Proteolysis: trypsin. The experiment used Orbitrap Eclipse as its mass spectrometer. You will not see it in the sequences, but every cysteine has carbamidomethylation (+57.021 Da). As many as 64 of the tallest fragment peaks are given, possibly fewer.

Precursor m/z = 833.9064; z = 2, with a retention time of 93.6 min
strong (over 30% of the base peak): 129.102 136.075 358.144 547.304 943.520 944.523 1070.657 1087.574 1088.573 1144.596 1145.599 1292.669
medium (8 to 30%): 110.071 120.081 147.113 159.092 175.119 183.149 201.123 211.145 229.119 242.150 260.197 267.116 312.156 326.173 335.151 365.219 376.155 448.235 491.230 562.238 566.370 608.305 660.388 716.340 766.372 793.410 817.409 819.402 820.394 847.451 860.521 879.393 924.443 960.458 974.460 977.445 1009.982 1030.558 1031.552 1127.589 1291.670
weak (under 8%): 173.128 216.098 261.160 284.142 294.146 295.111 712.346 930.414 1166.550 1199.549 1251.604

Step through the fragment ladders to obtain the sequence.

The precursor ion at m/z 833.9064 carries charge 2+, so its neutral mass is 1665.798 Da.

y ladder as read from the C-terminus, with water plus a proton (19.018) as the base:
y1 175.119: +156.101 = R
y2 335.151: +160.032 = C(+57.02)
y3 448.235: +113.084 = L/I
y4 547.304: +99.069 = V
y5 660.388: +113.084 = L/I
y7 943.520: +283.132 = possibly P + W
y8 1030.558: +87.038 = S
y9 1087.574: +57.016 = G
y10 1144.596: +57.022 = G
y11 1291.670: +147.074 = F
Step from the final y ion to the whole peptide (MH+): 375.14 = unidentified residues

b ladder (N-terminus first), start = proton (1.007):
b2 229.119: +228.112 = possibly D + L/I, or E + V, or M + P
b3 376.155: +147.036 = M(+15.99)

Reading, N- to C-terminus: <228.112>M[+15.9949]FGGS<283.132>LVLCR (unresolved stretches are given as masses). L = Leu or Ile.

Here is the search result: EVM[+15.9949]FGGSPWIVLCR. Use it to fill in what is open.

- EV: calculated 228.111, observed 228.112
- PW: calculated 283.132, observed 283.132
Calculated mass 1665.801 Da; observed 1665.798 Da.

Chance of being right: 99%
Annotated peaks:
ion	m/z
imm. F	120.081
imm. W	159.092
y1	175.119
a2	201.123
b2	229.119
b3-CH4SO	312.156
y2	335.151
b3-H2O	358.144
b3	376.155
y3	448.235
y4	547.304
b5-H2O	562.238
y5	660.388
y7	943.520
y8	1030.558
y9	1087.574
y9 iso1	1088.573
y10	1144.596
y11	1291.670